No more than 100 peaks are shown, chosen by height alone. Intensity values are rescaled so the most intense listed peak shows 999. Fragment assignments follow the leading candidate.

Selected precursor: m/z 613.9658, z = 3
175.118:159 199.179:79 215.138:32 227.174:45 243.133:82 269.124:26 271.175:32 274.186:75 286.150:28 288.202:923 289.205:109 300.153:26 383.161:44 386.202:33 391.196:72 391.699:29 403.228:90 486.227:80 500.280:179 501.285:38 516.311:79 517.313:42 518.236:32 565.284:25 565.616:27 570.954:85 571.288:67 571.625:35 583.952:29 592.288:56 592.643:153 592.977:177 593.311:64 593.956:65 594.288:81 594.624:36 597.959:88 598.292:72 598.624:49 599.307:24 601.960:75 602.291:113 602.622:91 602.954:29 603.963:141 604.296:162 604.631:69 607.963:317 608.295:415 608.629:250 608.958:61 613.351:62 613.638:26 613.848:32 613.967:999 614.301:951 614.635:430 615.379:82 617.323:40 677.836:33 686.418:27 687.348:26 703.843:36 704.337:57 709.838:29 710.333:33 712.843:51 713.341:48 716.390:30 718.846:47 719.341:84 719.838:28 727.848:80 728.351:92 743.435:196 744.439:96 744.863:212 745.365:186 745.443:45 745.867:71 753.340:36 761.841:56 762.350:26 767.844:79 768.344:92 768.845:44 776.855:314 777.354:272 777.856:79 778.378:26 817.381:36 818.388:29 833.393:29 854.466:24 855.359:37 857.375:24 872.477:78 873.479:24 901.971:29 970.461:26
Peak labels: 175.118 = y1; 288.202 = y2; 403.228 = y3; 516.311 = y4; 686.418 = y6; 743.435 = y7; 677.836 = y12²⁺; 570.954 = y15³⁺; 286.150 = b2; 486.227 = b4; 599.307 = b5; 817.381 = b7; 719.341 = b13²⁺; 776.855 = b14²⁺; 833.393 = b15²⁺; 271.175 = y2-NH3; 386.202 = y3-NH3; 269.124 = b2-NH3; 710.333 = b13-H2O²⁺; 767.844 = b14-H2O²⁺; 768.344 = b14-NH3²⁺; 607.963 = prec-H2O³⁺; 608.295 = prec-NH3³⁺; 613.967 = prec³⁺; 215.138 = int. EI-CO; 243.133 = int. EI; 289.205 = y2 isotope; 517.313 = y4 isotope; 571.288 = y15³⁺ isotope; 571.625 = y15³⁺ 2nd isotope; 608.629 = prec-NH3³⁺ isotope; 608.958 = prec-NH3³⁺ 2nd isotope; 614.301 = prec³⁺ isotope; 614.635 = prec³⁺ 2nd isotope; 719.838 = b13²⁺ isotope; 744.439 = y7 isotope; 745.443 = y7 2nd isotope; 768.845 = b14-NH3²⁺ isotope; 777.354 = b14²⁺ isotope; 777.856 = b14²⁺ 2nd isotope; 818.388 = b7 isotope
Proposed sequence: ERAEISMLEGAVLDIR + a calcium ion in place of two protons (+37.947 Da) (site open) (confidence 90%)
Organism: Schistosoma japonicum
Measured neutral mass: 1838.876 Da

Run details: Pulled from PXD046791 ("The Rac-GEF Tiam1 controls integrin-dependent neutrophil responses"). Material from Mus musculus was analysed. Experimental condition: material: neutrophils; treatment: fMLP; bait GST-Rac1-G15A; extract: GST-Rac1-G15A pull-down, high-pH reversed-phase fractions. Proteins were digested with trypsin. The mass spectrometer used was Orbitrap Fusion Lumos, with HCD as the fragmentation method.